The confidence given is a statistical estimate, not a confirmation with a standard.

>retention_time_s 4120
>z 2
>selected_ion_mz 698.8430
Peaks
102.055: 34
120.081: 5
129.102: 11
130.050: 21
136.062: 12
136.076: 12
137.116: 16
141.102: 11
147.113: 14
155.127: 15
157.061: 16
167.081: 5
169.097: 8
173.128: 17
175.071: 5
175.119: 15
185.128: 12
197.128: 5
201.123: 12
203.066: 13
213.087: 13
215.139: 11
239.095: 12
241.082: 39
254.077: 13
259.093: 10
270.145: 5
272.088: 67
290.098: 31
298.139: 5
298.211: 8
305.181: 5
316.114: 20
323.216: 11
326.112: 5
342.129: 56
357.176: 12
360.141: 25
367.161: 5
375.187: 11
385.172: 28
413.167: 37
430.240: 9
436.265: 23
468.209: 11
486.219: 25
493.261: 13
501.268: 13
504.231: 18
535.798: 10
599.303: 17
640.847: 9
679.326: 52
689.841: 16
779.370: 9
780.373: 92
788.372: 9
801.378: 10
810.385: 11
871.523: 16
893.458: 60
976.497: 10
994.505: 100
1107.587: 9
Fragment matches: 147.113: y1 +K, 305.181: y3 +SA, 493.261: y5 +TS, 679.326: y7 +GE, 780.373: y8 +T, 893.458: y9 +L, 994.505: y10 +T, 1107.587: y11 +L, 203.066: b2 +N[+0.9840]S, 290.098: b3 +S, 504.231: b5 +LT, 129.102: y1-H2O, 201.123: y2-NH3, 375.187: y4-NH3, 976.497: y10-H2O, 272.088: b3-H2O, 385.172: b4-H2O, 486.219: b5-H2O, 599.303: b6-H2O, 175.071: a2, 689.841: p-H2O 2+, 197.128: internal LT-H2O, 215.139: internal LT, 102.055: E immonium
Peptide call: N[+0.9840]SSLTLTGETSSAK
P(correct): 0.99
Mods: deamidation on N1 | Molecular formula: C56H97N15O26 | Error: -1.1 ppm | Share of listed intensity explained: 53% | Cleavages seen: 9 of 13 | Residues whose order the peaks leave open: N1-S2, G8-E9, T10-S11, S12-A13

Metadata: Sample from Homo sapiens. Digest: trypsin. Fragmentation used: HCD.